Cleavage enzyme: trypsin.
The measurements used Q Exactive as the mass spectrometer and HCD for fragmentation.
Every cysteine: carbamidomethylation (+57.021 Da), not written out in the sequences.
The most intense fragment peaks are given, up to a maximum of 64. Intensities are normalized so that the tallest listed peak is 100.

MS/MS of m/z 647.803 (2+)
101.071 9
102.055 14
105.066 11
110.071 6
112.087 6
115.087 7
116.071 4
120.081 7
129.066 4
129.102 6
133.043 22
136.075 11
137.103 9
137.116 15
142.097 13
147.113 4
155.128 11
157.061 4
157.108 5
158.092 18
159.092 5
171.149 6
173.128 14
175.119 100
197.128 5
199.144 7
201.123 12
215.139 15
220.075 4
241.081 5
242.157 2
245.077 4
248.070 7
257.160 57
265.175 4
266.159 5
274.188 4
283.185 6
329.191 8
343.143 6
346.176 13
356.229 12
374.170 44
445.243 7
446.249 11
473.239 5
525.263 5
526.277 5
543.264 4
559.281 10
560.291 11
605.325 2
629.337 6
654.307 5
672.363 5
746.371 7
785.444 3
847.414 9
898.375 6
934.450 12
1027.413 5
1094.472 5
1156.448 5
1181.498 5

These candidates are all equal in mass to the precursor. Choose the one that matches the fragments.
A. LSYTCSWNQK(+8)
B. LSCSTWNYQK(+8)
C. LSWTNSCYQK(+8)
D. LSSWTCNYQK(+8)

Option B.

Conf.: 99%
What each peak is:
101.07  imm. Q
133.04  imm. C(cam)
136.08  imm. Y
137.12  y1-H2O
155.13  y1
159.09  imm. W
173.13  a2
201.12  b2
265.18  y2-H2O
266.16  y2-NH3
283.19  y2
343.14  b3-H2O
446.25  y3
543.26  y4-NH3
560.29  y4
746.37  y5
847.41  y6
934.45  y7
1094.47  y8
1181.50  y9